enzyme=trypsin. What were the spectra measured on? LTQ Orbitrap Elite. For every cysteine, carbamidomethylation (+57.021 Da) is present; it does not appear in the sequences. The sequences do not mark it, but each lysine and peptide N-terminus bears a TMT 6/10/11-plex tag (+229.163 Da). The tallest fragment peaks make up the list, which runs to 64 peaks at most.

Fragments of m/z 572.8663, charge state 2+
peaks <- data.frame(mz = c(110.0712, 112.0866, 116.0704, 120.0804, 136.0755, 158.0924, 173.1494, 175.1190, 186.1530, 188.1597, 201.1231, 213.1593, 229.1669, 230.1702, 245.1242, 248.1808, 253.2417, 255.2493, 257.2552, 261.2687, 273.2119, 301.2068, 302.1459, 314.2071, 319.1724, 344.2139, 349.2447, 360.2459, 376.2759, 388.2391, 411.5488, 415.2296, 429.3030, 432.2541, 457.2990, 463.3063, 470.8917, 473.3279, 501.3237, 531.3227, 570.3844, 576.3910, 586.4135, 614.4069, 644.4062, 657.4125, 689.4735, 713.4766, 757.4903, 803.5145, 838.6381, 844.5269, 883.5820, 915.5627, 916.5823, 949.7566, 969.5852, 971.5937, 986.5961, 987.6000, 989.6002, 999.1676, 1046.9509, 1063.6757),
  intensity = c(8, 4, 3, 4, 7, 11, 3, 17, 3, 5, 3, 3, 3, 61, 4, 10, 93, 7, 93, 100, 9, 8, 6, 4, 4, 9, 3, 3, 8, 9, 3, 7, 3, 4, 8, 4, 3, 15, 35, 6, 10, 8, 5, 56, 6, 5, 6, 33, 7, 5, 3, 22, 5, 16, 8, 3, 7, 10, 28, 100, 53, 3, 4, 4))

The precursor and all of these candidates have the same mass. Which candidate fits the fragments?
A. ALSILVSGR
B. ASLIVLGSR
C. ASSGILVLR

Answer: B
b and y ions that find a matching peak: 8 for A, 13 for B and 5 for C.

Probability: 0.99
Fragment assignments: 230.1702 tag ion, 614.4069 b4, 501.3237 b3, 713.4766 b5, 844.5269 y8, 175.1190 y1, 473.3279 a3, 158.0924 y1-NH3, 273.2119 a1, 388.2391 b2, 301.2068 b1, 415.2296 y4-NH3, 757.4903 y7, 531.3227 y5, 644.4062 y6, 302.1459 y3-NH3, 883.5820 b7, 586.4135 a4, 319.1724 y3, 432.2541 y4, 314.2071 SLI internal, 245.1242 y2-NH3, 112.0866 immonium R-NH3, 360.2459 a2